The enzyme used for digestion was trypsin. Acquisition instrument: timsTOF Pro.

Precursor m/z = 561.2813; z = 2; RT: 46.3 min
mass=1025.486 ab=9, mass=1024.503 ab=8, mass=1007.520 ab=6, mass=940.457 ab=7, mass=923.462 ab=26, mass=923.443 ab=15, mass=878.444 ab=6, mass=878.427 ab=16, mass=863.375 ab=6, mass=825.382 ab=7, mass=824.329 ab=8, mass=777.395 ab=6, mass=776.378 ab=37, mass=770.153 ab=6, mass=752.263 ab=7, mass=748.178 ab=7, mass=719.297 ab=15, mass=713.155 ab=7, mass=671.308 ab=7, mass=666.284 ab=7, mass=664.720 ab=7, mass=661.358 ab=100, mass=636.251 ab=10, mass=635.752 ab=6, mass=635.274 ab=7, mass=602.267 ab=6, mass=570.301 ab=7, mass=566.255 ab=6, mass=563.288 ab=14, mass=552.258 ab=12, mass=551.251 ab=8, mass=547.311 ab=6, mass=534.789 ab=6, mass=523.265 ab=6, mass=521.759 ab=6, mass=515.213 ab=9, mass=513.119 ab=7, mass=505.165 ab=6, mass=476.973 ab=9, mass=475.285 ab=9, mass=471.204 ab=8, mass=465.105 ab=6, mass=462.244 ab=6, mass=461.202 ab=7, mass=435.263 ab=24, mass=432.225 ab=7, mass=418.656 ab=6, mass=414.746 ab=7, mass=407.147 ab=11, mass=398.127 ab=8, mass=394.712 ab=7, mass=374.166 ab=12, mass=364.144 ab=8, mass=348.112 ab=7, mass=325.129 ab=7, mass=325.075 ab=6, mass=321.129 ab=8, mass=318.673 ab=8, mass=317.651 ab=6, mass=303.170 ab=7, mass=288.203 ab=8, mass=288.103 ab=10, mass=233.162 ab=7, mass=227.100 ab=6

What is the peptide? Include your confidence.
1) PTFDPEFIR [secure]

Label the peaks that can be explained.
288.20 → y2
435.26 → y3
461.20 → b4
661.36 → y5
923.46 → y7
1024.50 → y8

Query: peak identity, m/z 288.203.
m/z 288.203: y2, the last 2 residues (IR), charge 1+.

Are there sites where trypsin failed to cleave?
The peptide contains none.

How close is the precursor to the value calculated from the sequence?
Since the calculated m/z is 561.2849, the error works out to -6.5 ppm.